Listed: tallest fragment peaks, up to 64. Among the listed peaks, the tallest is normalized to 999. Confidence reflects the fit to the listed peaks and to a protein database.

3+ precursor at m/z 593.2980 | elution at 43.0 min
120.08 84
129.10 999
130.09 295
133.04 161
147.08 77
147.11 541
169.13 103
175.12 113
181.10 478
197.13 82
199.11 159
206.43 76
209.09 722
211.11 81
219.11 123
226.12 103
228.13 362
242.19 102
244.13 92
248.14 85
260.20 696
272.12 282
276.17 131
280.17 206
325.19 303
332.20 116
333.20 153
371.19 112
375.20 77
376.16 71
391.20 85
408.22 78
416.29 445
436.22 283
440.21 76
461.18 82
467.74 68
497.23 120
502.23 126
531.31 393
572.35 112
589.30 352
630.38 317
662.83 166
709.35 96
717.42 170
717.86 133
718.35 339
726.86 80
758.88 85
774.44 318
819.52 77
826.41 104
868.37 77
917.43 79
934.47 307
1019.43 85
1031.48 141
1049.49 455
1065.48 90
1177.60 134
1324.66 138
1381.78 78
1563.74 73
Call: EPVQFKDC[Carbamidomethyl]GSVDGVIK (99%)
Monoisotopic mass: 1776.8716 Da
Mass error: +0.3 ppm
Bond coverage: 12 of 15
Source protein: NPC intracellular cholesterol transporter 2 (NPC2, P61916)
Protein positions: 20-35
Species: Homo sapiens
Neutral mass: 1776.872 Da
Order not shown by the fragments: E1-V3, G13-V14
Ion assignments:
mz,ion
120.08,imm(F)
129.10,y1-H2O
130.09,y1-NH3
133.04,imm(C(cam))
147.11,y1
169.13,int(PV-CO)
197.13,int(PV)
199.11,a2
209.09,b2-H2O
228.13,int(VQ)
242.19,y2-H2O
244.13,int(KD)
260.20,y2
272.12,int(VDG)
276.17,int(FK)
325.19,int(PVQ)
371.19,int(VDGV)
375.20,int(VQF)
391.20,int(FKD)
416.29,y4
436.22,b4-H2O
461.18,int(KDC[Carbamidomethyl]G)
467.74,y9++
531.31,y5
589.30,y11++
630.38,y6
662.83,y12++
717.42,y7
717.86,y13-H2O++
718.35,y13-NH3++
726.86,y13++
774.44,y8
826.41,b7-H2O
917.43,y9-NH3
934.47,y9
1031.48,y10-H2O
1049.49,y10
1177.60,y11
1324.66,y12

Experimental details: The biological material was derived from Homo sapiens. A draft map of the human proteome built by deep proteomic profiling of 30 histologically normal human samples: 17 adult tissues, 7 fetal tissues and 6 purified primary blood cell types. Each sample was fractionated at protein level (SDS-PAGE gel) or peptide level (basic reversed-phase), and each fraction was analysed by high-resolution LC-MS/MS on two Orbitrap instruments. Recorded for this sample: clinical group: histologically normal; time: fetal; material: ovary; extract: basic reversed-phase peptide fractionation; method: basic reversed-phase fractionation, LTQ Orbitrap Elite; fraction: 14. Fragmentation by HCD.